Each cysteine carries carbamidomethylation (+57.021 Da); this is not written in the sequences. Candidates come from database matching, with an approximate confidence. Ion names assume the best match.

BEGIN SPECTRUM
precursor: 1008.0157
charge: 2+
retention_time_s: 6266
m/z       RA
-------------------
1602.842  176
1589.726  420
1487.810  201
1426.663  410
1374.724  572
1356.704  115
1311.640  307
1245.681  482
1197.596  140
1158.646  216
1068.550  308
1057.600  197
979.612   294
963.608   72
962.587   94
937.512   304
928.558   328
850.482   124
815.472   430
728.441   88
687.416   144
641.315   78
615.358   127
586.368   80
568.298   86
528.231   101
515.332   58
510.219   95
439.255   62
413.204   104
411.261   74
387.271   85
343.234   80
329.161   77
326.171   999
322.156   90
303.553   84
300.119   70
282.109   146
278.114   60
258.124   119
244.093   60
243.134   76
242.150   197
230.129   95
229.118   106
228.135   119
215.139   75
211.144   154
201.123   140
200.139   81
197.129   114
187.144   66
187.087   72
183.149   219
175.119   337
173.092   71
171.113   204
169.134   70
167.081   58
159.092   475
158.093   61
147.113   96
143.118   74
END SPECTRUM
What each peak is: 175.119 [y1] | 387.271 [y3] | 615.358 [y5] | 728.441 [y6] | 815.472 [y7] | 928.558 [y8] | 1057.600 [y9] | 1158.646 [y10] | 1245.681 [y11] | 1374.724 [y12] | 1487.810 [y13] | 1602.842 [y14] | 300.119 [b3] | 413.204 [b4] | 528.231 [b5] | 641.315 [b6] | 158.093 [y1-17] | 1356.704 [y12-18] | 282.109 [b3-18] | 510.219 [b5-18] | 326.171 [internal-PLD] | 439.255 [internal-PLDI] | 568.298 [internal-PLDIE]
Best match: DSPLDIESTEISINNLVR [99%]
Error: -2.5 ppm; Share of listed intensity explained: 46%; Bonds covered: 13 of 17; Protein: DUF4393 domain-containing protein (CNH36_01565, A0A0U1MZJ5); Protein's organism: Staphylococcus aureus; Precursor neutral mass: 2014.017 Da; Residues whose order the peaks leave open: D1-P3, L16-V17
Probable co-eluting peptide: VAAWYDNEMSYTAQLVR, charge 2, m/z 1008.98; its peaks: 171.113 [b2] | 242.150 [b3] | 515.332 [y4] | 586.368 [y5] | 687.416 [y6] | 850.482 [y7] | 937.512 [y8] | 1068.550 [y9] | 1197.596 [y10] | 1311.640 [y11] | 1426.663 [y12] | 1589.726 [y13]

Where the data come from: Sample organism: Staphylococcus aureus. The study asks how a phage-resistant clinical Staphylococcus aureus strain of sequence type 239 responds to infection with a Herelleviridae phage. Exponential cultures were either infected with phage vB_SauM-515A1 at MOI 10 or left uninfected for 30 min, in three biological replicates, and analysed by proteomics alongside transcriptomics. Enzyme: trypsin. MS used: Q Exactive HF.